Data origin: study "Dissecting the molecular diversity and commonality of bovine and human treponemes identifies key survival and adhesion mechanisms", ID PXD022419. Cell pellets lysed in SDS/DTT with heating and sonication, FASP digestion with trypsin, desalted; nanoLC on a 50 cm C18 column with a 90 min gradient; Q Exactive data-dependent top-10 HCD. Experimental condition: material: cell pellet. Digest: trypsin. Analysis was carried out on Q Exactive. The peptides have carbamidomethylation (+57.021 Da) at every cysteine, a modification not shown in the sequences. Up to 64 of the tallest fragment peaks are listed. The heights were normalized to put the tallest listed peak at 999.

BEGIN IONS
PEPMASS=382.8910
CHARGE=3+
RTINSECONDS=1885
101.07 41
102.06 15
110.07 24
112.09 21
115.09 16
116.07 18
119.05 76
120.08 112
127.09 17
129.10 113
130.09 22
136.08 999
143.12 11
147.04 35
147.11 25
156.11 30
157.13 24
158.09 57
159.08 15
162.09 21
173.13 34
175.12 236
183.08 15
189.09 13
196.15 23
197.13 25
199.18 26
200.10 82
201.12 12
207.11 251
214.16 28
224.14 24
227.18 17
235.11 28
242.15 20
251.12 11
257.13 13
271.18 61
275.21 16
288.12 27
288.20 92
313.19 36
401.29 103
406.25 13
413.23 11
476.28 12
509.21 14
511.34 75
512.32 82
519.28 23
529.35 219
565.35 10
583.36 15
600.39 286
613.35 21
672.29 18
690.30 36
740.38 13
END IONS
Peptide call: IAGVSAEIMKK
P(correct): 90%
Modified residues: none; Chemical formula: C50H91N13O15S; Error: +2.9 ppm; Bond coverage: 4 of 10; Source protein: Polyribonucleotide nucleotidyltransferase (pnp, A0AA87NT67); Residues: 509-519; Stretches of unproven order: I1-G3, V4-I8
Marked peaks:
102.06 → Imm-E
129.10 → y1-H2O
130.09 → y1-NH3
147.11 → y1
157.13 → a2
214.16 → a3
224.14 → b3-H2O
242.15 → b3
275.21 → y2
406.25 → y3